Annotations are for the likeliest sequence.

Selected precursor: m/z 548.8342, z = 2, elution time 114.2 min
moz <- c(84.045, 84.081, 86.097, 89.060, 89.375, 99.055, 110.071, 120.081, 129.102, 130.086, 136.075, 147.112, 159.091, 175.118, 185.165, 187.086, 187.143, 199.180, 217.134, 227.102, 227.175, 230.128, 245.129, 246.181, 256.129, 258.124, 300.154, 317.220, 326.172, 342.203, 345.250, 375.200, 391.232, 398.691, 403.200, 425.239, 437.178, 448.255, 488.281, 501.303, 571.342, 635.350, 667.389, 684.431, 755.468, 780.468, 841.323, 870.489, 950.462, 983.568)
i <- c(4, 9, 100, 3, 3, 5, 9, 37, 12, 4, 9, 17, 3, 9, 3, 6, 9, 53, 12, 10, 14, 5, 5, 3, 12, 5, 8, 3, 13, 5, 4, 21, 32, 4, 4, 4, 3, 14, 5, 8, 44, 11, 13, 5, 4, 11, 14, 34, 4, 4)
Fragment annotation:
147.112  y1 +K
246.181  y2 +V
345.250  y3 +V
571.342  y5 +PE
684.431  y6 +I
755.468  y7 +A
870.489  y8 +D
983.568  y9 +L
227.175  b2 +LL
342.203  b3 +D
129.102  y1-H2O
130.086  y1-NH3
199.180  a2
227.102  internal-PE
300.154  internal-LDA
326.172  internal-PEV
425.239  internal-PEVV
84.045  E-H2O immonium
84.081  K-NH3 immonium
86.097  L/I immonium
Rank 1: LLDAIPEVVK (confidence 0.99)
Theoretical neutral mass: 1095.6540 Da | Error: -0.1 ppm | Intensity explained: 55% | Precursor neutral mass: 1095.654 Da | Order not shown by the fragments: P6-E7

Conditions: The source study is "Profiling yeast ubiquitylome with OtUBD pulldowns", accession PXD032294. The sample comes from Saccharomyces cerevisiae. Sample details: material: whole cell lysate, affinity pulldown eluate; medium: YPD; time: mid-exponential phase. The proteins underwent trypsin digestion. The mass spectrometer used for acquisition was Q Exactive.